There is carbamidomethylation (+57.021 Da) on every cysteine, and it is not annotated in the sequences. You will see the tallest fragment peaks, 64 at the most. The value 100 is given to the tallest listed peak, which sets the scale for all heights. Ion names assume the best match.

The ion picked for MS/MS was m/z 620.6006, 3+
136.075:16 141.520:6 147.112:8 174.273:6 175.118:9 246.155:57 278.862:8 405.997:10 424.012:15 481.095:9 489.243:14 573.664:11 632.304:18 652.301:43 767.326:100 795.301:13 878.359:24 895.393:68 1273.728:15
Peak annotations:
175.12,y1 +R
246.16,y2 +A
489.24,y4 +QD
652.30,y5 +Y
767.33,y6 +D
895.39,y7 +Q
795.30,b6
878.36,y7-17
136.08,immonium Y
Rank 1: FTQCEEAVQDYQDAR - 99%
Modified residues: only the fixed ones
Molecular formula: C77H114N22O30S
Calculated mass: 1858.7792 Da
Mass error: +0.4 ppm
Explained intensity: 76%
Bonds covered: 7 of 14
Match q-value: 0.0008
Order taken from the database: F1-E6, A7-V8, Q12-D13

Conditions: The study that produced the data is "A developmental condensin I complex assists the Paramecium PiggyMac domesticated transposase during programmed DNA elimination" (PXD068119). The sample was obtained from Paramecium tetraurelia. Proximity-labelled proteins separated in gel; plugs destained, reduced (DTT), alkylated (IAA), trypsin digested, ZipTip desalted; nano-LC C18 98-min gradient on Q Exactive Plus, positive mode, Top20 HCD DDA. Protease: trypsin.